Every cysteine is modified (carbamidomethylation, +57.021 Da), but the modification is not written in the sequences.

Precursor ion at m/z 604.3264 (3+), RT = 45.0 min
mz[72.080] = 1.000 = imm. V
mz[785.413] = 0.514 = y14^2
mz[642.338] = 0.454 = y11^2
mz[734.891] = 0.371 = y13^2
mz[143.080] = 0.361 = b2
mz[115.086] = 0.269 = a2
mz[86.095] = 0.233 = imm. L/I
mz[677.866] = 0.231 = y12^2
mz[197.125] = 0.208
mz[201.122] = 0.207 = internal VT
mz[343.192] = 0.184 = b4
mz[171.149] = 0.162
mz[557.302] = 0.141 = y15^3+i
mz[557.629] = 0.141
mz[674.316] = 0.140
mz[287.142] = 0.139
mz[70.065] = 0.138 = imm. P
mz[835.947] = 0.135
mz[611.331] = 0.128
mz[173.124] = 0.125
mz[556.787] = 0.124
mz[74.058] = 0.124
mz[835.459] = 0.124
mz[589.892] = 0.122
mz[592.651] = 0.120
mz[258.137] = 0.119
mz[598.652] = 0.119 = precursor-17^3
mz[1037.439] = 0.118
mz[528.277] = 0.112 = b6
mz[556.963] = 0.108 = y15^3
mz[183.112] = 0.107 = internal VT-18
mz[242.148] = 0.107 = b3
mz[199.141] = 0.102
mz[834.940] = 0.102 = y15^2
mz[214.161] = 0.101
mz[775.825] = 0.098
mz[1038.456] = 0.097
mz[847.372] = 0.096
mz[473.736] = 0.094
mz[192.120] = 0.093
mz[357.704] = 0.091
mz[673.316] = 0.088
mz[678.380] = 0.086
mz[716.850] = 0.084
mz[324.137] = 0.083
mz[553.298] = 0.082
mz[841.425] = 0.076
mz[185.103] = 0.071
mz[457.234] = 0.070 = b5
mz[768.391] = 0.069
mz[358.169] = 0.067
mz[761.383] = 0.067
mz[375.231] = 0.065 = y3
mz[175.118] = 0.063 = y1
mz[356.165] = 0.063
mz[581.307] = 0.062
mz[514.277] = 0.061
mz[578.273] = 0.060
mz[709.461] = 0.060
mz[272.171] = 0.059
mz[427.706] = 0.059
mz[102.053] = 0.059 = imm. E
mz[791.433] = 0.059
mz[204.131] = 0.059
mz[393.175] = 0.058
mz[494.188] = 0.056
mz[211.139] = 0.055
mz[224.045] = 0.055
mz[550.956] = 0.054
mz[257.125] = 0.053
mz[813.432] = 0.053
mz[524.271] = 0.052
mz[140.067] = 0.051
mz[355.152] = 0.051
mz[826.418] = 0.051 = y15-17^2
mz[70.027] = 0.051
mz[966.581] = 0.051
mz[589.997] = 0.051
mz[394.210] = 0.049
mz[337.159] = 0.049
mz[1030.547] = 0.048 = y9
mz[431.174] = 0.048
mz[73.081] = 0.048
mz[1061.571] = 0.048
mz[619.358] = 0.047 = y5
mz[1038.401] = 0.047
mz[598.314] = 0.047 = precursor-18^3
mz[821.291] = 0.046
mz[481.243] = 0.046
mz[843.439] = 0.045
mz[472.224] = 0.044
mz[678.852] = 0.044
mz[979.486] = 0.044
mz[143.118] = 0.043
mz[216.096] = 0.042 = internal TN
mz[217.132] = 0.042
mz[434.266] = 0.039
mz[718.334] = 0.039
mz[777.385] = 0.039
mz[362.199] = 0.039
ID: AAVTNAPRPNAELMISR (confidence 99%)
Modifications: none
Molecular formula: C76H131N25O24S
Intensity explained: 48%
Bonds covered: 9 of 16
Residues the ladder does not order: P7-R8, P9-E12, L13-M14, I15-S16

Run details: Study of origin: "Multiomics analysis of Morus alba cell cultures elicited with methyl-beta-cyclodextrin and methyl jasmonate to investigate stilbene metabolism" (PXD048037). Source species: Morus alba. Sample conditions: material: suspension culture cells; extract: total protein, phenol extraction, tryptic digest. The protease here was trypsin. The instrument was 6550 iFunnel Q-TOF LC/MS, and the fragmentation method was CID.